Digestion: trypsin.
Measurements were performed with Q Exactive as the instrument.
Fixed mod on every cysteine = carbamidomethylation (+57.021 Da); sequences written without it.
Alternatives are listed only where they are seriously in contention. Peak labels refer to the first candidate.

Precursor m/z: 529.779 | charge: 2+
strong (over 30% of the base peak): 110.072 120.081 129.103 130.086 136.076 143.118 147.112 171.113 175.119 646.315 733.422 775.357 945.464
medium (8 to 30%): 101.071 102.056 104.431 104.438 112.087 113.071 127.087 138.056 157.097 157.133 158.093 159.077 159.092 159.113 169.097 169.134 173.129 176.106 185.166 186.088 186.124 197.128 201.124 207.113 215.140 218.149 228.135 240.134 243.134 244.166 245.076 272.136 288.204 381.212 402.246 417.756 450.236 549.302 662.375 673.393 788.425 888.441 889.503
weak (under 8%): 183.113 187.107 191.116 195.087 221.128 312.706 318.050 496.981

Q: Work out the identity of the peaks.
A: E immonium = 102.056, R-NH3 immonium = 112.087, a2 = 143.118, y1-NH3 = 158.093, b2 = 171.113, y1 = 175.119, y2-NH3 = 272.136, y3 = 402.246, y5 = 646.315, y6 = 775.357, y7 = 888.441, y8 = 945.464

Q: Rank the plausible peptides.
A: IGIEDELNR
Est. probability: 0.99